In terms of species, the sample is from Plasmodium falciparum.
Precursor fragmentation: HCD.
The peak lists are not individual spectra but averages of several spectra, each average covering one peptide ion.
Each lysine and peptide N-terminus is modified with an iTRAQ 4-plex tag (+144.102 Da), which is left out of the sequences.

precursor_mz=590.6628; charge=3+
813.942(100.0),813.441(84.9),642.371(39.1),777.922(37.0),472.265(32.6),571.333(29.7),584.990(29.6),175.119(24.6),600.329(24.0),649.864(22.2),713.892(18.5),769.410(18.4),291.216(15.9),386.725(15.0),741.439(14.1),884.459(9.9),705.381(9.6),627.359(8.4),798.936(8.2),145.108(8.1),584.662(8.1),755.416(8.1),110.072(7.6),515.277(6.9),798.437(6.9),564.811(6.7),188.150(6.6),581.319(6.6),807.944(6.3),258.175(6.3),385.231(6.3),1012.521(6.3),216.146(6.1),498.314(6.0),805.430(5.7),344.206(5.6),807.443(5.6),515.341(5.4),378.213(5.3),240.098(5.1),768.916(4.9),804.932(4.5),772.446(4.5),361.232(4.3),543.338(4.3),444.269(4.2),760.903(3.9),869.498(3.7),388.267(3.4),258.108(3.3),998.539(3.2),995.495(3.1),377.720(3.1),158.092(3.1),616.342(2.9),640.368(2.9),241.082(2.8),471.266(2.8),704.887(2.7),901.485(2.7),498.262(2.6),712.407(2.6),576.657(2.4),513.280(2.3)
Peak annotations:
m/z 642.37: b(5)
m/z 777.92: y(13)++
m/z 472.27: b(3)
m/z 571.33: b(4)
m/z 584.99: precursor-NH3+++
m/z 175.12: y(1)
m/z 600.33: y(10)++
m/z 649.86: y(11)++
m/z 713.89: y(12)++
m/z 769.41: y(13)-NH3++
m/z 386.73: y(6)++
m/z 741.44: b(6)
m/z 884.46: y(7)-NH3
m/z 705.38: y(12)-NH3++
m/z 627.36: y(5)-NH3
m/z 798.94: b(13)++ isotope
m/z 145.11: whole tag
m/z 584.66: precursor-H2O+++
m/z 755.42: y(6)-NH3
m/z 515.28: y(8)++
m/z 798.44: b(13)++
m/z 564.81: y(9)++
m/z 188.15: a(1)
m/z 258.18: y(4)++
m/z 385.23: y(3)-NH3
m/z 1012.52: y(8)-NH3
m/z 216.15: b(1)
m/z 498.31: y(4)-NH3
m/z 344.21: b(2)
m/z 515.34: y(4)
m/z 378.21: y(6)-NH3++
m/z 240.10: internal QE-H2O
m/z 768.92: y(13)-H2O++
m/z 772.45: y(6)
m/z 543.34: a(4)
m/z 444.27: a(3)
m/z 869.50: b(7)
m/z 258.11: internal QE
m/z 998.54: b(8)
m/z 377.72: y(6)-H2O++
m/z 158.09: y(1)-NH3
m/z 704.89: y(12)-H2O++
m/z 901.49: y(7)
Peptide call: AQQVAVQEQEIARR 0.99
PTMs: only the fixed ones | Molecular formula: C71[13C]3H128N25[15N]O24 | Theoretical neutral mass: 1768.9666 Da | Share of listed intensity explained: 64% | Residues the ladder does not order: Q9-E10, I11-R13